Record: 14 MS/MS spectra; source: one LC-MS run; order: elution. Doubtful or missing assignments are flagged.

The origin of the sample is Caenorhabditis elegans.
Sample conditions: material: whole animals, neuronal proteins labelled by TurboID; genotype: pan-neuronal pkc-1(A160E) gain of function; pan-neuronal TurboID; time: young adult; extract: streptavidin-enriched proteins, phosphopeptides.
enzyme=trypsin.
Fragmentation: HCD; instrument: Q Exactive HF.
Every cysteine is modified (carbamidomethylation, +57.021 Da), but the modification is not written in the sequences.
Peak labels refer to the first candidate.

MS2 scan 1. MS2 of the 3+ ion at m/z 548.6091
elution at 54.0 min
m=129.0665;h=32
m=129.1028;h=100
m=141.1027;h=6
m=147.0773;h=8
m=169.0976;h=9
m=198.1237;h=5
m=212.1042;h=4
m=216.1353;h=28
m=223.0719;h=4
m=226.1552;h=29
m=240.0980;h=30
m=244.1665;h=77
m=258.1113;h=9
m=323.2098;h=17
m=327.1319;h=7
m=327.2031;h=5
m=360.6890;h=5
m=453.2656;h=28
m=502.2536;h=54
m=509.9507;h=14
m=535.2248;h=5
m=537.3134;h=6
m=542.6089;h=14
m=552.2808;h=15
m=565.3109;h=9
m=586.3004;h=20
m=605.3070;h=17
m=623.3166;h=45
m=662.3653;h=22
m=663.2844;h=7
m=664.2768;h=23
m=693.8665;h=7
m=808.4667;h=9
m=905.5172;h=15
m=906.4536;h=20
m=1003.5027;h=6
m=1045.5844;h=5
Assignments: 244.1665 -> y2 +PK, 906.4536 -> y7, 1003.5027 -> y8 +P, 502.2536 -> y8++, 586.3004 -> y10++ +PA, 693.8665 -> y12++ +SK, 258.1113 -> b2 +EQ, 129.1028 -> y1-H2O, 226.1552 -> y2-H2O, 327.2031 -> y3-H3PO4, 535.2248 -> y4-H2O, 663.2844 -> y5-H2O, 664.2768 -> y5-NH3, 808.4667 -> y7-H3PO4, 905.5172 -> y8-H3PO4, 453.2656 -> y8-H3PO4++, 537.3134 -> y10-H3PO4++, 240.0980 -> b2-H2O, 327.1319 -> b3-H2O, 552.2808 -> b5-H2O, 623.3166 -> b6-H2O, 360.6890 -> b7-H2O++, 542.6089 -> precursor-H2O+++, 141.1027 -> PA-CO internal, 169.0976 -> PA internal, 198.1237 -> SK-H2O internal, 216.1353 -> SK internal, 323.2098 -> PPK internal
Likeliest peptide: EQSKPAPPKQQT[Phospho]PK
Estimated probability: 90%
Not ruled out: none
From protein: Ras GTPase-activating protein-binding protein gtbp-1 (gtbp-1, Q21351) | Protein positions: 185-198 | Neutral mass: 1642.805 Da

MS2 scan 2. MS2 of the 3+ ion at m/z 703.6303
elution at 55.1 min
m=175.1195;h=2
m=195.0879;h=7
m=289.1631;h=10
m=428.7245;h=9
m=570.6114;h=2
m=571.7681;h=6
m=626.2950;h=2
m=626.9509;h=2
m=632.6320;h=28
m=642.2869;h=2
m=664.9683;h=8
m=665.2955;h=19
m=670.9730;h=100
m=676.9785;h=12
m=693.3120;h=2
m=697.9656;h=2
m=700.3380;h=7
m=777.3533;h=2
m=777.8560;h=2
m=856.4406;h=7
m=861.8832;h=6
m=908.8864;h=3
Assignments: 175.1195 -> y1 +R, 289.1631 -> y2 +N, 700.3380 -> y6, 856.4406 -> y7 +R, 428.7245 -> y7++, 571.7681 -> y10++ +NGD, 693.3120 -> y12++ +NE, 777.3533 -> y14-H3PO4++, 626.2950 -> b6-H3PO4, 861.8832 -> b16-H3PO4++, 670.9730 -> precursor-H3PO4+++, 777.8560 -> y14-H3PO4++ M+1
Likeliest peptide: DGERVS[Phospho]NENGDRPQGENR
Estimated probability: 90%
Not ruled out: none
From protein: Hyaluronan/mRNA-binding protein domain-containing protein (vig-1, H2KYR1) | Protein positions: 87-104 | Neutral mass: 2107.869 Da

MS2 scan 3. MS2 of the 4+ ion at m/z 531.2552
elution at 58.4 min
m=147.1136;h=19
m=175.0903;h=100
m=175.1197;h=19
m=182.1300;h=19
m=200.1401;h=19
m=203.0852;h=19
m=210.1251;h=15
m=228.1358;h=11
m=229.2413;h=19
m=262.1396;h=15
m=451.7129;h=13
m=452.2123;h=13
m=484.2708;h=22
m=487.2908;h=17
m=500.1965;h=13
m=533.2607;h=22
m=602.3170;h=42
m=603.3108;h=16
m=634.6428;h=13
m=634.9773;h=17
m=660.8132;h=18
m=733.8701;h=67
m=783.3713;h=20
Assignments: 147.1136 -> y1 +K, 262.1396 -> y2 +D, 487.2908 -> y4 +PK, 533.2607 -> y9++, 203.0852 -> b2 +AM, 484.2708 -> y9-H3PO4++, 733.8701 -> y14-H3PO4++, 175.0903 -> a2, 200.1401 -> QV-CO internal, 228.1358 -> QV internal
Likeliest peptide: AMQVKPADTDSRPAS[Phospho]PKDK
Estimated probability: 80%
Not ruled out: AMQVKPADTDS[Phospho]RPASPKDK - 10%
From protein: Putative RNA-binding protein (unc-75, G5EE68) | Protein positions: 102-120 | Neutral mass: 2120.992 Da

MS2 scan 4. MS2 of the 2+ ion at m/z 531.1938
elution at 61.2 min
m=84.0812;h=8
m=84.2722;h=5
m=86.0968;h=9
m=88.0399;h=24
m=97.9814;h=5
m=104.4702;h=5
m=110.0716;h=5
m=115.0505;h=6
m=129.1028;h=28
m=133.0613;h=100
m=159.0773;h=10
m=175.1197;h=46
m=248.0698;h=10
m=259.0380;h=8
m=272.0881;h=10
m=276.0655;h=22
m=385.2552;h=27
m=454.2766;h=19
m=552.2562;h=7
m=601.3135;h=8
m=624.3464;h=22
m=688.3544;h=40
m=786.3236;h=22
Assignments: 175.1197 -> y1 +R, 385.2552 -> y3 +PI, 552.2562 -> y4 +S[Phospho], 786.3236 -> y6 +SM[Oxidation], 276.0655 -> b2 +DC, 454.2766 -> y4-H3PO4, 601.3135 -> y5-H3PO4, 88.0399 -> a1, 248.0698 -> a2, 86.0968 -> Imm-L/I
Likeliest peptide: DCSM[Oxidation]S[Phospho]PIR
Estimated probability: 99%
Not ruled out: none
From protein: SCP domain-containing protein (CELE_F57B7.2, B6EU60) | Protein positions: 301-308 | Neutral mass: 1060.373 Da

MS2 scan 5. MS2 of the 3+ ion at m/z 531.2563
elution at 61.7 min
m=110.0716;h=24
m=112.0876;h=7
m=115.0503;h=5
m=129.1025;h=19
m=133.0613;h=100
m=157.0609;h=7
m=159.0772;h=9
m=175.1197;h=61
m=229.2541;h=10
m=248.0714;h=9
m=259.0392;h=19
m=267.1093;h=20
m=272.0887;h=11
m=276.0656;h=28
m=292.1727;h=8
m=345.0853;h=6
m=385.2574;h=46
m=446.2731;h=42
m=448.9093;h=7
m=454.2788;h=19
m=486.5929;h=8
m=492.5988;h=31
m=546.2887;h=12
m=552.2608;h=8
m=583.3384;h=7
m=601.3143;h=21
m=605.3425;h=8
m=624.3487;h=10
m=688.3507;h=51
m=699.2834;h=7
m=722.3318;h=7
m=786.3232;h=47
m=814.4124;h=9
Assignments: 175.1197 -> y1 +R, 446.2731 -> y4 +SAI, 583.3384 -> y5 +H, 292.1727 -> y5++, 814.4124 -> y8 +SGS, 605.3425 -> y12++, 115.0503 -> b2 +GG, 110.0716 -> Imm-H, 112.0876 -> Imm-R-NH3
Likeliest peptide: GGTS[Phospho]PGKLSGSHSAIR
Estimated probability: 75%
Not ruled out: GGT[Phospho]SPGKLSGSHSAIR - 10%
From protein: Uncharacterized protein B0303.7 (B0303.7, P34258) | Protein positions: 118-133 | Neutral mass: 1590.747 Da

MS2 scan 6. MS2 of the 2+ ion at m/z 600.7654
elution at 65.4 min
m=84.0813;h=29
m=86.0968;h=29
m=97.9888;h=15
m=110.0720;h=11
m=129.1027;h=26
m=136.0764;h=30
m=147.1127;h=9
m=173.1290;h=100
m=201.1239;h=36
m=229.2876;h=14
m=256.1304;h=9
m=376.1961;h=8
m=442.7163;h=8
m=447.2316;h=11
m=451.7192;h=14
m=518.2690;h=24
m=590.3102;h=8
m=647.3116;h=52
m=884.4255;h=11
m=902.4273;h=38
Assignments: 376.1961 -> y3 +NSR, 447.2316 -> y4 +A, 518.2690 -> y5 +A, 647.3116 -> y6 +E, 201.1239 -> b2 +SI, 902.4273 -> y9-H3PO4, 451.7192 -> y9-H3PO4++, 173.1290 -> a2, 86.0968 -> Imm-L/I
Likeliest peptide: SISS[Phospho]VEAANSR
Estimated probability: 65%
Not ruled out: SIS[Phospho]SVEAANSR - 35%
From protein: Protein arginine N-methyltransferase 5 (prmt-5, P46580) | Protein positions: 37-47 | Neutral mass: 1199.516 Da

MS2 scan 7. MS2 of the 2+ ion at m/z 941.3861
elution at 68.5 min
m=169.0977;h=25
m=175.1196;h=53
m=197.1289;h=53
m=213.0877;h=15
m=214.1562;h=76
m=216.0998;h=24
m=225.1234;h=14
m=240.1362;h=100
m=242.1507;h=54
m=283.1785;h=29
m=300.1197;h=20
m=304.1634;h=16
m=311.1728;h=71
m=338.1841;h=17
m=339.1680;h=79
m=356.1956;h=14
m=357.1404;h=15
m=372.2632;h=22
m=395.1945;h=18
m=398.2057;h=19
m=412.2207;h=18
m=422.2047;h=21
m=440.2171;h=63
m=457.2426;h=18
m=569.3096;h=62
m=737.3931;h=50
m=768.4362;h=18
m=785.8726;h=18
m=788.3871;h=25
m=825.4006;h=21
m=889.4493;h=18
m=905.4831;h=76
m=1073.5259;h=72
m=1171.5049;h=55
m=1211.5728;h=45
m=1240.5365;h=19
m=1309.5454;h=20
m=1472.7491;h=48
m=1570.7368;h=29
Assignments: 175.1196 -> y1 +R, 304.1634 -> y2 +E, 1171.5049 -> y10, 242.1507 -> b2 +QL, 356.1956 -> b3 +N, 457.2426 -> b4 +T, 788.3871 -> y7-H3PO4, 889.4493 -> y8-H3PO4, 1073.5259 -> y10-H3PO4, 1240.5365 -> y11-H3PO4, 225.1234 -> b2-NH3, 338.1841 -> b3-H2O, 339.1680 -> b3-NH3, 440.2171 -> b4-NH3, 214.1562 -> a2, 216.0998 -> NT internal
Likeliest peptide: QLNTSS[Phospho]PSTSSQS[Phospho]LER
Estimated probability: 35%
Not ruled out: QLNTSS[Phospho]PSTSS[Phospho]QSLER - 35%; QLNTSS[Phospho]PSTS[Phospho]SQSLER - 25%
From protein: Lethal giant larvae homologue 2 domain-containing protein (tom-1, A0A0K3ATN9) | Protein positions: 845-860 | Neutral mass: 1880.758 Da

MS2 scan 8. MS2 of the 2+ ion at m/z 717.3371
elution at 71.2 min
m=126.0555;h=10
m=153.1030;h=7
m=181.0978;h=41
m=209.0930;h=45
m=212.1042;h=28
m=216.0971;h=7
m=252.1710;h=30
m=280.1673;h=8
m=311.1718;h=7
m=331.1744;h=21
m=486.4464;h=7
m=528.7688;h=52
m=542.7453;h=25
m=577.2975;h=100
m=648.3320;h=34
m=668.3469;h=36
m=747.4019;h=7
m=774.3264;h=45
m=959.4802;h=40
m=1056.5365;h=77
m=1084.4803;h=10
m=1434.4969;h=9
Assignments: 648.3320 -> y6, 747.4019 -> y7 +V, 959.4802 -> y9 +PD, 1056.5365 -> y10 +P, 528.7688 -> y10++, 577.2975 -> y11++ +P, 280.1673 -> b3-H3PO4, 668.3469 -> precursor-H3PO4++
Likeliest peptide: VT[Phospho]PPPDVPSTSTR
Estimated probability: 90%
Not ruled out: none
From protein: Phosphatidylinositol 3,4,5-trisphosphate 3-phosphatase and dual-specificity protein phosphatase daf-18 (daf-18, G5EE01) | Protein positions: 2-14 | Neutral mass: 1432.660 Da

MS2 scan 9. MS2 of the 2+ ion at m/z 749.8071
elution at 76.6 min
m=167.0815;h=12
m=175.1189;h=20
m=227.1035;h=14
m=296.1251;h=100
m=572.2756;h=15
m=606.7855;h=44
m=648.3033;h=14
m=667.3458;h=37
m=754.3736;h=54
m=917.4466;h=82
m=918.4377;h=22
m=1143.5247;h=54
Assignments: 175.1189 -> y1 +R, 667.3458 -> y5, 754.3736 -> y6 +S, 917.4466 -> y7 +Y, 1143.5247 -> y9 +PE, 572.2756 -> y9++, 606.7855 -> y10-H3PO4++, 227.1035 -> PE internal
Likeliest peptide: STS[Phospho]PEYSTVYER
Estimated probability: 95%
Not ruled out: none
From protein: Calponin-homology (CH) domain-containing protein (fln-2, D0VWL6) | Protein positions: 1447-1458 | Neutral mass: 1497.600 Da

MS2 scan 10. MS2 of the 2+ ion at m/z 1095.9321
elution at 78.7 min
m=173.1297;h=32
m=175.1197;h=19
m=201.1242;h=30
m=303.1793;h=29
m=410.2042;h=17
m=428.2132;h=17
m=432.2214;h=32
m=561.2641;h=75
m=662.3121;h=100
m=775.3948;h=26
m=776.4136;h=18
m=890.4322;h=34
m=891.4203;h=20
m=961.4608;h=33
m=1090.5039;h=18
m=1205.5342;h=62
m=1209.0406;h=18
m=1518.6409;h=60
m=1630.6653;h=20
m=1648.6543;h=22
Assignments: 175.1197 -> y1 +R, 303.1793 -> y2 +Q, 432.2214 -> y3 +E, 561.2641 -> y4 +E, 662.3121 -> y5 +T, 775.3948 -> y6 +L, 890.4322 -> y7 +D, 961.4608 -> y8 +A, 1090.5039 -> y9 +E, 1205.5342 -> y10 +D, 201.1242 -> b2 +SL, 428.2132 -> b5-H2O, 173.1297 -> a2
Likeliest peptide: SLSSAEDS[Phospho]EDEADLTEEQR
Estimated probability: 75%
Not ruled out: SLSS[Phospho]AEDSEDEADLTEEQR - 15%; SLS[Phospho]SAEDSEDEADLTEEQR - 10%
From protein: Protein phosphatase inhibitor 2 (szy-2, Q9N537) | Protein positions: 129-147 | Neutral mass: 2189.850 Da

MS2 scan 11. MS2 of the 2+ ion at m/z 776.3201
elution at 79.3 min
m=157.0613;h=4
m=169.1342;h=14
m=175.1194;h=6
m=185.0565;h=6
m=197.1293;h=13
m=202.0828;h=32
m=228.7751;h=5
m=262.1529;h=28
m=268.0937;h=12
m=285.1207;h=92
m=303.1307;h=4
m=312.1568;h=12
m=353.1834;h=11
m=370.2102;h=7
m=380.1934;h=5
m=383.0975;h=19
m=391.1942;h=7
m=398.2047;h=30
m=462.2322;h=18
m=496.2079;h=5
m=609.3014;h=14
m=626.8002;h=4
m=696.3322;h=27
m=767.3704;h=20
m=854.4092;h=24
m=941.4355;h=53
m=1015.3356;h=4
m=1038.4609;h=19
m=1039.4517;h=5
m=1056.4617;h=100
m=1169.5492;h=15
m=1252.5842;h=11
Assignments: 175.1194 -> y1 +R, 262.1529 -> y2 +S, 391.1942 -> y3 +E, 462.2322 -> y4 +A, 609.3014 -> y5 +F, 696.3322 -> y6 +S, 767.3704 -> y7 +A, 854.4092 -> y8 +S, 941.4355 -> y9 +S, 1056.4617 -> y10 +D, 1169.5492 -> y11 +I, 202.0828 -> b2 +SN, 383.0975 -> b3 +T[Phospho], 1038.4609 -> y10-H2O, 1252.5842 -> y12-H3PO4, 626.8002 -> y12-H3PO4++, 185.0565 -> b2-NH3, 285.1207 -> b3-H3PO4, 398.2047 -> b4-H3PO4
Likeliest peptide: SNT[Phospho]IDSSASFAESR
Estimated probability: 99%
Not ruled out: none
From protein: G domain-containing protein (C18B2.5, H2KYV3) | Protein positions: 247-260 | Neutral mass: 1550.626 Da

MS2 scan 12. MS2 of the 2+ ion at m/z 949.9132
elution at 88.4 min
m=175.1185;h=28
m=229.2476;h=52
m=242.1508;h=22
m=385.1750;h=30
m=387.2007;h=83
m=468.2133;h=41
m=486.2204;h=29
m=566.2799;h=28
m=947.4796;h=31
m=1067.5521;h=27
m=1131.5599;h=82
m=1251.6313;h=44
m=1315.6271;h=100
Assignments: 175.1185 -> y1 +R, 387.2007 -> y3 +PD, 947.4796 -> y9, 1131.5599 -> y11 +PS, 566.2799 -> y11++, 1315.6271 -> y13 +PS, 1067.5521 -> y11-CH4SO, 1251.6313 -> y13-CH4SO, 385.1750 -> b4-H3PO4, 486.2204 -> b5-H3PO4
Likeliest peptide: SS[Phospho]LDTPSPSGGSLM[Oxidation]VPDR
Estimated probability: 40%
Not ruled out: S[Phospho]SLDTPSPSGGSLM[Oxidation]VPDR - 35%; SSLDT[Phospho]PSPSGGSLM[Oxidation]VPDR - 15%
From protein: 1-phosphatidylinositol 4,5-bisphosphate phosphodiesterase beta egl-8 (egl-8, G5EBH0) | Protein positions: 585-602 | Neutral mass: 1897.812 Da

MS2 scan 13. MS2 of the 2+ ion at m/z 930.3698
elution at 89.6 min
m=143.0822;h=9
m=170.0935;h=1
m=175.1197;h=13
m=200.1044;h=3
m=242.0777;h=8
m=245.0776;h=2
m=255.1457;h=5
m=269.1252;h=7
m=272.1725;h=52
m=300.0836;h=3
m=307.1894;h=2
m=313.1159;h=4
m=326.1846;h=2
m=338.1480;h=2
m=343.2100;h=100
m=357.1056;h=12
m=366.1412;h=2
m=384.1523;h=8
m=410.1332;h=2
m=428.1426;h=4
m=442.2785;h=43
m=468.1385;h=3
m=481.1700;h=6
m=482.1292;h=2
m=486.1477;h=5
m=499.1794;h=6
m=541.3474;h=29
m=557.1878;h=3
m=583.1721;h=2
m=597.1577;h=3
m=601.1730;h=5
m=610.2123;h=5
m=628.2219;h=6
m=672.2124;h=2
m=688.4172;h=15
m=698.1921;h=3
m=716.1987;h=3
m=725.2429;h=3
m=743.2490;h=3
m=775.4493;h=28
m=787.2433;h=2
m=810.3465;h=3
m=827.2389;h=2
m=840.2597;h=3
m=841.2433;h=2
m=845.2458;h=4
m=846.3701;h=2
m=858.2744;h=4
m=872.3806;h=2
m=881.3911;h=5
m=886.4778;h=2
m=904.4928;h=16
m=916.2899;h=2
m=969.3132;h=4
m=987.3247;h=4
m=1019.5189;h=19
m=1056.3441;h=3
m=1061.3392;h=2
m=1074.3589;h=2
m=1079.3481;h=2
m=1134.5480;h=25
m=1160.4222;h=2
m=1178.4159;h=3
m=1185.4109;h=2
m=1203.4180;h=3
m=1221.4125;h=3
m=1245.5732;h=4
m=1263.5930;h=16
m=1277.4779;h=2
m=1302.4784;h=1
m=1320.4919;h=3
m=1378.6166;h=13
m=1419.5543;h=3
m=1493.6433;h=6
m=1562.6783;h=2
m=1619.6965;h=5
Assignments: 175.1197 -> y1 +R, 272.1725 -> y2 +P, 343.2100 -> y3 +A, 442.2785 -> y4 +V, 541.3474 -> y5 +V, 688.4172 -> y6 +F, 775.4493 -> y7 +S, 904.4928 -> y8 +E, 1019.5189 -> y9 +D, 1134.5480 -> y10 +D, 1263.5930 -> y11 +E, 1378.6166 -> y12 +D, 1493.6433 -> y13 +D, 143.0822 -> b2 +AA, 200.1044 -> b3 +G, 482.1292 -> b5 +S[Phospho]D, 597.1577 -> b6 +D, 255.1457 -> y2-NH3, 326.1846 -> y3-NH3, 886.4778 -> y8-H2O, 1245.5732 -> y11-H2O, 1562.6783 -> y14-H3PO4, 1619.6965 -> y15-H3PO4, 810.3465 -> y15-H3PO4++, 269.1252 -> b4-H3PO4, 384.1523 -> b5-H3PO4, 499.1794 -> b6-H3PO4, 628.2219 -> b7-H3PO4, 743.2490 -> b8-H3PO4, 858.2744 -> b9-H3PO4, 987.3247 -> b10-H3PO4, 1074.3589 -> b11-H3PO4, 1221.4125 -> b12-H3PO4, 1320.4919 -> b13-H3PO4, 1419.5543 -> b14-H3PO4, 881.3911 -> precursor-H3PO4++, 245.0776 -> DE internal
Likeliest peptide: AAGS[Phospho]DDEDDESFVVAPR
Estimated probability: 99%
Not ruled out: none
From protein: DNA topoisomerase 2 top-2 (top-2, Q23670) | Protein positions: 1467-1483 | Neutral mass: 1858.725 Da

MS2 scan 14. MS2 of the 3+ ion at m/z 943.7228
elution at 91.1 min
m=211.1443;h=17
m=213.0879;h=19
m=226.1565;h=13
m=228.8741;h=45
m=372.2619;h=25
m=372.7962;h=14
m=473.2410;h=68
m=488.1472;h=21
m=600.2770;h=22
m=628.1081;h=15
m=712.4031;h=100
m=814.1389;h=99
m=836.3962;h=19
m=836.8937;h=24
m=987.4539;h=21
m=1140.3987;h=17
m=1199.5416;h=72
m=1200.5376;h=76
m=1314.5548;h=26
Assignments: 372.2619 -> y3 +PKK, 712.4031 -> y6 +PEN, 987.4539 -> y8 +CD, 1199.5416 -> y10 +PD, 600.2770 -> y10++, 1314.5548 -> y11 +D, 836.3962 -> y14++ +PLF, 213.0879 -> b2-NH3, 1140.3987 -> b11-H2O, 211.1443 -> PL internal, 226.1565 -> PK internal, 473.2410 -> PLFD internal, 488.1472 -> DPDC internal, 836.8937 -> y14++ M+1, 1200.5376 -> y10 M+1
Likeliest peptide: QTSGSNS[Phospho]DTEAPLFDPDCDPENPKK
Estimated probability: 25%
Not ruled out: QTS[Phospho]GSNSDTEAPLFDPDCDPENPKK - 25%; QTSGS[Phospho]NSDTEAPLFDPDCDPENPKK - 25%; QTSGSNSDT[Phospho]EAPLFDPDCDPENPKK - 15%
From protein: L-serine deaminase (srdh-1, Q21080) | Protein positions: 74-98 | Neutral mass: 2828.147 Da